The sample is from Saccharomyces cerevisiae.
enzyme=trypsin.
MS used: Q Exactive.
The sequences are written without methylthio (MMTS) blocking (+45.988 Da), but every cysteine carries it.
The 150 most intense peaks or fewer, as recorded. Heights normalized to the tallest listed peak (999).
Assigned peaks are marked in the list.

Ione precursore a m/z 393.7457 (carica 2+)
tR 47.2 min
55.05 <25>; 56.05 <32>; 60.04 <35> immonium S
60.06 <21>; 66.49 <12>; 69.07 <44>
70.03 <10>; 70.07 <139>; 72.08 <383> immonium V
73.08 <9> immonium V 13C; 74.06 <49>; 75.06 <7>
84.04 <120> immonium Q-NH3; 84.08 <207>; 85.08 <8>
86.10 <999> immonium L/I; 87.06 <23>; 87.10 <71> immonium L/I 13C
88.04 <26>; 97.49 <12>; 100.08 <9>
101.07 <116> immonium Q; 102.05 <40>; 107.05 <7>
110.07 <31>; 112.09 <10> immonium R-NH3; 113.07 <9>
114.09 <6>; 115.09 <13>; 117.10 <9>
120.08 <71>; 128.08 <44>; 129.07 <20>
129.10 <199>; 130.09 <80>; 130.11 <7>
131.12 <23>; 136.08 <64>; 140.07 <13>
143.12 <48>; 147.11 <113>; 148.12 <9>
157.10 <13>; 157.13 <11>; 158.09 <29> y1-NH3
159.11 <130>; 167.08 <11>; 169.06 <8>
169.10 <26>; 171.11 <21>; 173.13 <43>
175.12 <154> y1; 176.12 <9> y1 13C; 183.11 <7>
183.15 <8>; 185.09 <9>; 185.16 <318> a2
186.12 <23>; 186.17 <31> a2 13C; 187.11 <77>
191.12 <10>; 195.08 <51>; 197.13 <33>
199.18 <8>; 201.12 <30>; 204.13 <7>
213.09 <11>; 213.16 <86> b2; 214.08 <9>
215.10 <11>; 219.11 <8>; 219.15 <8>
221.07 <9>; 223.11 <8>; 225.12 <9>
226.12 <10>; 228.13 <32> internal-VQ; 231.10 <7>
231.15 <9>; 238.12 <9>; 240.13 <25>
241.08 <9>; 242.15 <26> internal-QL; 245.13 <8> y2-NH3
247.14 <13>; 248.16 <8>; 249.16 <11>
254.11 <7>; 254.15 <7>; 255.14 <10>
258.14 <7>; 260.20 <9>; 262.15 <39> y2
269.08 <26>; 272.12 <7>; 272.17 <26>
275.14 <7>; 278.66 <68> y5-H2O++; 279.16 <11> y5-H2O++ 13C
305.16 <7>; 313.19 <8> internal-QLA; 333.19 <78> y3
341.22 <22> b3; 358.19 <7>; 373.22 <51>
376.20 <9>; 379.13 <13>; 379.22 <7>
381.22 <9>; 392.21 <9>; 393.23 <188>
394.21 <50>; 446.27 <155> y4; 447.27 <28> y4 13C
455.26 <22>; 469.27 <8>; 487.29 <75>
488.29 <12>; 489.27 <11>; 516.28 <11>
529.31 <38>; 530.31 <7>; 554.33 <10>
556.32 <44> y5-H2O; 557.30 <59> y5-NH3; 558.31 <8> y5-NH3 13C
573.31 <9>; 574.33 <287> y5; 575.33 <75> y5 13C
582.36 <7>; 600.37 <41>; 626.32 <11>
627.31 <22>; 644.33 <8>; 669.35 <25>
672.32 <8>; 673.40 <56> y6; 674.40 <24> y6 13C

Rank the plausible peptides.
1) IVQLASR [firm, 99%]